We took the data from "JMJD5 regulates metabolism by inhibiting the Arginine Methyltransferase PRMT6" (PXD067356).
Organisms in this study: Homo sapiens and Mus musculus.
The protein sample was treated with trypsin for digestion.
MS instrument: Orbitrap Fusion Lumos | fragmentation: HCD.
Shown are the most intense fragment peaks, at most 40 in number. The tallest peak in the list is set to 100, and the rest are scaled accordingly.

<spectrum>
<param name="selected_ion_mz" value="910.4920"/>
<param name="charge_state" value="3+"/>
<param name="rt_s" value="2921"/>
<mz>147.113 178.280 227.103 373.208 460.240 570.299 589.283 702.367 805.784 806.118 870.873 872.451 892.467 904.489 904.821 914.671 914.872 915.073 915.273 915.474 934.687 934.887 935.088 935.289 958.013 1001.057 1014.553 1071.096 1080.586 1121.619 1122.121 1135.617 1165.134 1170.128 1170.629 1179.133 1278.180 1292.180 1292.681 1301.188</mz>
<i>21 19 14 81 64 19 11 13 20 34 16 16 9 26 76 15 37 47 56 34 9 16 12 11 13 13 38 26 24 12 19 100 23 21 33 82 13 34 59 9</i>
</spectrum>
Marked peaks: y1 at 147.113, int(PE) at 227.103, y3 at 373.208, y4 at 460.240, b5 at 570.299, y5 at 589.283, y6 at 702.367, y21^3 at 805.784, y21^3 13C at 806.118, parent-H2O^3 at 904.489, parent-NH3^3 at 904.821, b17^2 at 958.013, y9 at 1014.553, b19^2 at 1071.096, y19^2 at 1080.586, b20^2 at 1135.617, b21-H2O^2 at 1170.128, b21-H2O^2 13C at 1170.629, b21^2 at 1179.133, b23^2 at 1292.180, b23^2 13C at 1292.681
Sequence: NAEVRPPFTYASLIRQAILESPEK
Confidence: 90%
Modified residues: none
Monoisotopic mass: 2728.4548 Da
Matched intensity: 68%
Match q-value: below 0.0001
Stretches of unproven order: N1-E3, V4-R5, P6-R15, Q16-A17, P22-E23